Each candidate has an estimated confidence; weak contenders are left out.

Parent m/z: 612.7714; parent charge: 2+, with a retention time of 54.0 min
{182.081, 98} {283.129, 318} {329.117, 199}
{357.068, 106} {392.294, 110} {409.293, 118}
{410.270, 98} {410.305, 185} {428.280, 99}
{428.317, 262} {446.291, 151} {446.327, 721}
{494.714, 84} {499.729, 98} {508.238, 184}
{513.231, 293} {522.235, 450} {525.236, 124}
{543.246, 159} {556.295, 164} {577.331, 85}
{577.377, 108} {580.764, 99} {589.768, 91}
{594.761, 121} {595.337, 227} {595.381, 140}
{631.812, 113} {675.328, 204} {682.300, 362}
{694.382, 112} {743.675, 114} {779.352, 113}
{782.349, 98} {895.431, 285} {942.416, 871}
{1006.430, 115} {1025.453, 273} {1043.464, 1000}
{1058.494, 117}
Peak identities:
* 1043.464 = b8
* 942.416 = b7
* 522.235 = b8^2
* 682.300 = b5
* 283.129 = y2
* 513.231 = b8-H2O^2
* 1025.453 = b8-H2O
* 543.246 = y4
* 525.236 = y4-H2O
* 1006.430 = y7
* 779.352 = b6
* 182.081 = y1
* 494.714 = y7-H2O^2
Peptide candidates:
1. FAYHYPYTY (firm)
Modified residues: none
Chemical formula: C63H73N11O15
Precursor error: -0.4 ppm
Share of listed intensity explained: 49%
Protein: Cytosolic carboxypeptidase 1 (AGTPBP1, Q9UPW5)
Protein positions: 844-852
Species: Homo sapiens
Observed mass: 1223.528 Da
Residues the ladder does not order: F1-A2, Y3-Y5

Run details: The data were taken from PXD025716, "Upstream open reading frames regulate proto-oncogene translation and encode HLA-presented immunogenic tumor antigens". In terms of species, the sample is from Homo sapiens. Sample conditions: material: CD34-enriched hematopoietic progenitor cells from mobilized blood; clinical group: benign (no hematological malignancy); extract: HLA class I peptides (W6/32 immunoaffinity); method: nano-LC-MS/MS, Orbitrap Fusion Lumos, CID, positive. No enzymatic digestion preceded the measurement of these peptides. Fragmentation: CID.